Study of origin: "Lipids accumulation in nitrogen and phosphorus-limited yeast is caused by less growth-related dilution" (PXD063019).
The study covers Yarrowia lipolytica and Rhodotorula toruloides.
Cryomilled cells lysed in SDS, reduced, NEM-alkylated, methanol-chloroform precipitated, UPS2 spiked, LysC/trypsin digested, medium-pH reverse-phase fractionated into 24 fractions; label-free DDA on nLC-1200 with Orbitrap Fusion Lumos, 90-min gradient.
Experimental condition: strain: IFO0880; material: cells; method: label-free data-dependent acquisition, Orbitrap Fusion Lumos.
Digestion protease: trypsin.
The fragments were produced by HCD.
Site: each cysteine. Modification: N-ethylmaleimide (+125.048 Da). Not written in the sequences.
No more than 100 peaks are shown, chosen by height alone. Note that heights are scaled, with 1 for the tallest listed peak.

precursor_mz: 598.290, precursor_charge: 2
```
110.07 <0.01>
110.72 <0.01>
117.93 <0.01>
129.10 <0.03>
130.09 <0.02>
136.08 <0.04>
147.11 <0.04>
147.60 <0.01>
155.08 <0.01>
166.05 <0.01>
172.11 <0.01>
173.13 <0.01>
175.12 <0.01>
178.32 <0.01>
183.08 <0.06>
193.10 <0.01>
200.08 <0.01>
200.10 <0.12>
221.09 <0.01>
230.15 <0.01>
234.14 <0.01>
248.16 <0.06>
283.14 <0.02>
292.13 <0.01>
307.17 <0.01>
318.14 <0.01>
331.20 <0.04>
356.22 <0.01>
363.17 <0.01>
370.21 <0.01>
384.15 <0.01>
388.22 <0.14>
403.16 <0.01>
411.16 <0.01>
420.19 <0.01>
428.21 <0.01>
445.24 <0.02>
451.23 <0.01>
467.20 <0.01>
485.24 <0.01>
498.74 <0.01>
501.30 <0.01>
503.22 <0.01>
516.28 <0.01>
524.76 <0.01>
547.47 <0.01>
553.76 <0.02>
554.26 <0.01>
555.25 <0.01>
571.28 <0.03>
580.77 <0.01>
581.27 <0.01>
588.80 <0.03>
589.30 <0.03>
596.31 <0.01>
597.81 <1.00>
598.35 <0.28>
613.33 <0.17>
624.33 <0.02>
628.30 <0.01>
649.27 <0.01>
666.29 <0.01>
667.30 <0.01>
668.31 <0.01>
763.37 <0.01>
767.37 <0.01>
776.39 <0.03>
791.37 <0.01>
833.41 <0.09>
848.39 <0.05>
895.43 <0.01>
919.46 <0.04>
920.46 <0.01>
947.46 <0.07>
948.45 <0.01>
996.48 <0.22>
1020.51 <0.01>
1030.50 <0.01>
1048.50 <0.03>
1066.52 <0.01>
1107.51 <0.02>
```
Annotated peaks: y1 = 147.11, y2 = 234.14, y3 = 331.20, y4 = 445.24, y5 = 516.28, y6 = 613.33, y6^2 = 307.17, y7 = 776.39, y8 = 833.41, y9 = 996.48, y9^2 = 498.74, b2 = 200.10, b3 = 363.17, b4 = 420.19, y1-18 = 129.10, y1-17 = 130.09, y4-17 = 428.21, y6-17 = 596.31, y10-17 = 1107.51, y10-18^2 = 553.76, y10-17^2 = 554.26, b2-17 = 183.08, b4-17 = 403.16, a2 = 172.11, internal YG-28 = 193.10, internal YG = 221.09, internal PAN = 283.14, internal QY = 292.13, internal GYP = 318.14, internal YGY = 384.15, immonium Y = 136.08
Candidates, best first:
  AQYGYPANPSK, 0.99
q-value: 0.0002; Measured neutral mass: 1194.565 Da; Order taken from the database: A1-Q2